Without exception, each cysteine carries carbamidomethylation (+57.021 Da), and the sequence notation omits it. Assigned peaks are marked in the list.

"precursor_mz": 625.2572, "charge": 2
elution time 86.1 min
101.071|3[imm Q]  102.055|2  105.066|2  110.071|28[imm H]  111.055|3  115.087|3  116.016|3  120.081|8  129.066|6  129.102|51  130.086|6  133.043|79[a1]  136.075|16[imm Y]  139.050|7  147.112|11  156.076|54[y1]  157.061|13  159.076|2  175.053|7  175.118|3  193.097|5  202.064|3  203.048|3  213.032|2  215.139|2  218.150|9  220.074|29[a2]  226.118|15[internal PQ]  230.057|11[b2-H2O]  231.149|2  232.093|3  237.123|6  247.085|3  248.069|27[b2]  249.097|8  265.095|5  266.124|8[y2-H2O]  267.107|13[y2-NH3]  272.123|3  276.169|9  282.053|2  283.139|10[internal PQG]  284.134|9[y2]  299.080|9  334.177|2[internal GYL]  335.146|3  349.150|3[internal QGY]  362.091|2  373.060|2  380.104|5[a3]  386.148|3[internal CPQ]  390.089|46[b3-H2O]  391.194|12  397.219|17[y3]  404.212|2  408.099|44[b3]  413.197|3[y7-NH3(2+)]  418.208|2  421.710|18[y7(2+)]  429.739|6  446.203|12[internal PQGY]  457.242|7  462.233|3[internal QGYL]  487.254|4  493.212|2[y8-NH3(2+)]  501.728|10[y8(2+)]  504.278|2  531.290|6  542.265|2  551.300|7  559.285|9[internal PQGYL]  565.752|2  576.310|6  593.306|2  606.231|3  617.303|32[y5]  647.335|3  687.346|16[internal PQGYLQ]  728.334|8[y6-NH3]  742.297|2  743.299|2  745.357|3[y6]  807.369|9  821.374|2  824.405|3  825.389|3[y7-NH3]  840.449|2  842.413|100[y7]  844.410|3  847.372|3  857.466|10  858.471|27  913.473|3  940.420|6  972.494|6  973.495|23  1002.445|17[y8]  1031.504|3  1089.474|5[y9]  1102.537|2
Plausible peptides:
  CSCPQGYLQH - 0.99
Modifications: only the fixed ones
Chemical formula: C51H76N16O17S2
Precursor error: -1.4 ppm
Intensity explained: 63%

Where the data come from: The sample comes from Homo sapiens. Which fragmentation method? HCD.